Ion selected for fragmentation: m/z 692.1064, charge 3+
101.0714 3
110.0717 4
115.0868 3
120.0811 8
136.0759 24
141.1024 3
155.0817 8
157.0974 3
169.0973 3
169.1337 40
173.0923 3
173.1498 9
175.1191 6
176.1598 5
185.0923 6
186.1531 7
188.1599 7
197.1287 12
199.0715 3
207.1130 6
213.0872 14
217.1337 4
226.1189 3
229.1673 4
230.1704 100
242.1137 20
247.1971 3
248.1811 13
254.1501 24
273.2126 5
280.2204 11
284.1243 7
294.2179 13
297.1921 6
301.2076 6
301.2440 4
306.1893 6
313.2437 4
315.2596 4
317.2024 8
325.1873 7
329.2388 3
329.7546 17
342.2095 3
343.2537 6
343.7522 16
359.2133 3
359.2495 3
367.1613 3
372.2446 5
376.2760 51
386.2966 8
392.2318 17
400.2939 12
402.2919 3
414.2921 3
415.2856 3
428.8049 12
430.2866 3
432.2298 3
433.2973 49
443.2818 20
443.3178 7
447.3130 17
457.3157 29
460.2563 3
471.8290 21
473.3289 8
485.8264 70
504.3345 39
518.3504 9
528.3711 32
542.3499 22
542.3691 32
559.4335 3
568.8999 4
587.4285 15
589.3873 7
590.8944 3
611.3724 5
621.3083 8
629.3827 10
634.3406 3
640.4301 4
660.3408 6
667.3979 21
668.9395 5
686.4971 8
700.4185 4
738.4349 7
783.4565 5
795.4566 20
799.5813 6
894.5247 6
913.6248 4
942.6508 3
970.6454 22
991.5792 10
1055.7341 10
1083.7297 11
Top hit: (+229.16)-K(+229.16)VIGGGLPVGAYAGK(+229.16) (99%)
Share of listed intensity explained: 60%
Backbone bonds with an ion: 14 of 14
Precursor neutral mass: 2073.297 Da
Fragment assignments: 230.17 -> whole tag, 485.83 -> b6(2+), 376.28 -> y1, 433.30 -> y2, 169.13 -> PV-CO internal, 504.33 -> y3, 542.37 -> b7(2+), 457.32 -> b5(2+), 254.15 -> PVG internal, 136.08 -> imm(Y), 970.65 -> b6, 667.40 -> y4, 795.46 -> y6, 343.75 -> b2(2+), 587.43 -> b1, 294.22 -> b1(2+), 428.80 -> b4(2+), 400.29 -> b3(2+), 197.13 -> PV internal, 1083.73 -> b7, 1055.73 -> a7, 991.58 -> y8, 686.50 -> b2, 325.19 -> GGLP internal, 738.43 -> y5, 894.52 -> y7, 799.58 -> b3, 668.94 -> b10(2+), 913.62 -> b5, 640.43 -> b9(2+), 942.65 -> a6, 415.29 -> y2-H2O, 590.89 -> b8(2+), 157.10 -> VG internal, 359.25 -> y1-NH3, 559.43 -> a1

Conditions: Sample organism: Emiliania huxleyi. Digest: trypsin. These are HCD spectra acquired on Q Exactive HF.